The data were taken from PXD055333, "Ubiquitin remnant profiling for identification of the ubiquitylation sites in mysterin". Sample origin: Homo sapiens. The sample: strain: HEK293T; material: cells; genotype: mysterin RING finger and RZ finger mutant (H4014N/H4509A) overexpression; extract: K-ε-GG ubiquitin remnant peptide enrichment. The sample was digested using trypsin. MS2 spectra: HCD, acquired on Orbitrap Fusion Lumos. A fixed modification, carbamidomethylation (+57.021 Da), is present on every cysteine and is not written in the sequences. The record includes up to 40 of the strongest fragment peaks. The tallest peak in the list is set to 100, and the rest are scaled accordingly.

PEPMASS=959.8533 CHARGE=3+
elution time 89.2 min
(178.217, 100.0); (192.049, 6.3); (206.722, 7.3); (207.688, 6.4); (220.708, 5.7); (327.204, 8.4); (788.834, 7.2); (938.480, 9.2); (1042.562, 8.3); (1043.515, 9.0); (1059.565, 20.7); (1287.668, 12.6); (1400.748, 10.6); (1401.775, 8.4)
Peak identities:
1059.565 y_10
1287.668 y_12
1400.748 y_13
327.204 b_3
938.480 b_9
Top hit: NLVAHGQAFSK[+114.0429]PILDLGAEALIMQAR
Chance of being right: 60%
Next best: nothing close